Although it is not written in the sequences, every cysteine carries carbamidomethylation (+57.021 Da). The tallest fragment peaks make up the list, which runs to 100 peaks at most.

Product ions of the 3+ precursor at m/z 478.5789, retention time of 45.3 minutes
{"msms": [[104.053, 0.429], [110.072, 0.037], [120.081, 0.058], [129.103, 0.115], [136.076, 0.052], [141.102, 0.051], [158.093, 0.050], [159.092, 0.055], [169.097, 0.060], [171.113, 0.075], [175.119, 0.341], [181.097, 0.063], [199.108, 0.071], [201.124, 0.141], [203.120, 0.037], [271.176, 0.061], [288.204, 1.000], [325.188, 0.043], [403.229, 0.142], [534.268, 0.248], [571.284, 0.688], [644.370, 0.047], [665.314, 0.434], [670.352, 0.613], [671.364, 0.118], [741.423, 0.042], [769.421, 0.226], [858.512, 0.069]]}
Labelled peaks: y(1) +R (175.119); y(2) +I (288.204); y(3) +D (403.229); y(4) +M (534.268); y(5) +M (665.314); b(5) (571.284); b(6) +V (670.352); b(7) +V (769.421); y(1)-17 (158.093); y(2)-17 (271.176); a(7) (741.423); imm M (104.053)
Best candidate: TTRPDVVMMDIR
P(correct): 99%
Modified residues: none; Calculated mass: 1432.7167 Da; Explained intensity: 80%; Bonds covered: 7 of 11; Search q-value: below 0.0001; Residues the ladder does not order: T1-D5

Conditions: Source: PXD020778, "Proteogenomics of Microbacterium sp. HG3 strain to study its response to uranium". In terms of species, the sample is from Microbacterium sp. Experimental condition: strain: HG3. Digestion was done with trypsin. Instrument: Q Exactive HF.